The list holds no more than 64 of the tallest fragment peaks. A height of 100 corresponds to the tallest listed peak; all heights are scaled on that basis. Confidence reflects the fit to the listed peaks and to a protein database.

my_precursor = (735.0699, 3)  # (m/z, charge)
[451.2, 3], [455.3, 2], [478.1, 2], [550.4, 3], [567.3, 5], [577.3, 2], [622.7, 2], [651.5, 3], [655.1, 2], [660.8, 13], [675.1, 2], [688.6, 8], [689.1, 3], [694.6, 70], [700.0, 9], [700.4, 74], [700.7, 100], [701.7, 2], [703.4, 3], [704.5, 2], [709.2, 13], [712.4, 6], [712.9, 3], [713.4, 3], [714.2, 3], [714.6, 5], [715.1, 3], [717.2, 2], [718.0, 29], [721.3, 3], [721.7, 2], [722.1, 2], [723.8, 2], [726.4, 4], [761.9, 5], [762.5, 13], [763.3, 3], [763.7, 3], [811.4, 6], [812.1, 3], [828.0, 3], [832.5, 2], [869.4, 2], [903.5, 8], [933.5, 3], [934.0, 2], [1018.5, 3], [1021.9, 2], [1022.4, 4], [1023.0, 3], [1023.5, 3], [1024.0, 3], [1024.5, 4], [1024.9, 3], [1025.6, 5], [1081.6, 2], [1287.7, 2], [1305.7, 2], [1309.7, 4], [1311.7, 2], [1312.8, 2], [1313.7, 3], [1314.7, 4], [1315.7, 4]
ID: [TMTpro]-ALVDEWNATHPDVK[TMTpro] (prob. 0.90)
Mods: a TMTpro tag on the N-terminus and a TMTpro tag on K14
Calculated mass: 2202.1930 Da
Bond coverage: 6 of 13
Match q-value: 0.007
From protein: Putative solute-binding transport protein (KY5_6319, A0A291QII6)
Residues: 58-71
Organism: Streptomyces formicae
Observed mass: 2202.188 Da
Annotated peaks:
m/z 451.2: y1+
m/z 550.4: y2+
m/z 703.4: b4+
m/z 762.5: y4+
m/z 763.3: y4+ iso1
m/z 832.5: b5+
m/z 1018.5: b6+

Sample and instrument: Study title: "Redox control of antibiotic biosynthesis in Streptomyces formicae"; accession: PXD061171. Sample source (organism): Streptomyces formicae. Sample details: material: whole-cell biomass; medium: SFM agar; time: 5 days growth. Proteins were proteolysed with trypsin. Instrument and fragmentation method: Orbitrap Eclipse, CID. MS2 resolution: low (0.5 m/z tolerance).